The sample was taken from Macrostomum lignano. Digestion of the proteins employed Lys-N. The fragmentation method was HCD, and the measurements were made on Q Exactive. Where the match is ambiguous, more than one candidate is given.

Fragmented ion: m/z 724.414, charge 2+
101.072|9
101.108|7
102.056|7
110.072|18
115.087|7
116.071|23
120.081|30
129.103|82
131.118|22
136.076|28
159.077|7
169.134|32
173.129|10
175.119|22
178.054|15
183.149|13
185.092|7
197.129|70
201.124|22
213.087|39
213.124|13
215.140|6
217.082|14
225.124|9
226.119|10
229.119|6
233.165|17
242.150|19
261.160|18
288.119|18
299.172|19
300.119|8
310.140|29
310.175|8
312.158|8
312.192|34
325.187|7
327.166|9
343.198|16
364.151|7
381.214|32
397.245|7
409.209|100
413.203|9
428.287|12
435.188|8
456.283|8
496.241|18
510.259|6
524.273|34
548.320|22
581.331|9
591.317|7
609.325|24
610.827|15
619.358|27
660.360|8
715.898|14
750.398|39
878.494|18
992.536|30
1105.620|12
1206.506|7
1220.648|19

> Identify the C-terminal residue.
Arginine, R.

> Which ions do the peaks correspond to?
175.119  y1+ +R
548.320  y4+ +PYI
619.358  y5+ +A
750.398  y6+ +M
878.494  y7+ +K
992.536  y8+ +N
1105.620  y9+ +I
1220.648  y10+ +D
610.827  y10++
660.360  y11++ +V
343.198  b3+ +KVD
456.283  b4+ +I
325.187  b3-H2O+
101.108  a1+
428.287  a4+
715.898  parent-NH3++
136.076  immonium Y

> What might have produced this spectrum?
KVDINKMAPYIR 99%

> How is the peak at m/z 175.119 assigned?
Identity of m/z 175.119: y1+ - the last residue (R), charge 1+.

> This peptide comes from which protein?
H15 domain-containing protein (BOX15_Mlig032874g1, A0A267F8I0), residues 82 to 93 (not unique: other genes encoding it, 2).